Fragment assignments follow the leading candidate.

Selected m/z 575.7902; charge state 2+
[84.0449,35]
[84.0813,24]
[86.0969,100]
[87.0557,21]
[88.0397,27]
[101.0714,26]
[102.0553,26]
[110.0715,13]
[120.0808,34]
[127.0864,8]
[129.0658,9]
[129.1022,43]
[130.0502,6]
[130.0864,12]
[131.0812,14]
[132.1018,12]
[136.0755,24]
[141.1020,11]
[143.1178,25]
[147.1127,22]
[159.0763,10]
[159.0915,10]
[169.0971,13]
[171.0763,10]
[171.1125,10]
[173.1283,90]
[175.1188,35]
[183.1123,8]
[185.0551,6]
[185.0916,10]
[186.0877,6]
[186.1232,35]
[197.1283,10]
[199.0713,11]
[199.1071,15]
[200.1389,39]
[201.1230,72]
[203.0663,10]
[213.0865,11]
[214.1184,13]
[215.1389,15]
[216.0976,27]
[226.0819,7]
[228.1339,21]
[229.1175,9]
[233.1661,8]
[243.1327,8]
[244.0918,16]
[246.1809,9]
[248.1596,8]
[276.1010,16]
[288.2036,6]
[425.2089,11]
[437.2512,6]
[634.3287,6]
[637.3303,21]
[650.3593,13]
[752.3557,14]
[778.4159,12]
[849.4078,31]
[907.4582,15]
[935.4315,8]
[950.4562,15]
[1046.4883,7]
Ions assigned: 175.1188 y1 +R, 437.2512 y3 +VY, 637.3303 y5 +AE, 752.3557 y6 +D, 849.4078 y7 +P, 425.2089 y7++, 950.4562 y8 +T, 201.1230 b2 +TV, 183.1123 b2-H2O, 173.1283 a2, 84.0449 E-H2O immonium, 88.0397 D immonium, 102.0553 E immonium, 136.0755 Y immonium
Top hit: TVTPDAEVYR
Match confidence: 0.99
Chemical formula: C50H79N13O18
Monoisotopic mass: 1149.5666 Da
Error: -0.7 ppm
Intensity explained: 34%
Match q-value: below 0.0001
Protein match: TBC1 domain family member 24 (tbc1d24, A0A8M1RN56)
Position in protein: 106-115
Observed mass: 1149.566 Da
Order not shown by the fragments: T1-V2, A6-E7, V8-Y9

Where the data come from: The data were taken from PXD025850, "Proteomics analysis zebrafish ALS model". Sample species: Danio rerio. Proteomics of 6 day old zebrafish larvae comparing a stable C9orf72 knockdown line (C9-miR, synthetic miRNA) with wild-type siblings. The study asks how reduced C9orf72 function alters the larval proteome in an ALS/FTD model. Conditions of this sample: material: whole larvae; time: 6 days post fertilization. The digestion used trypsin. Which instrument? Q Exactive.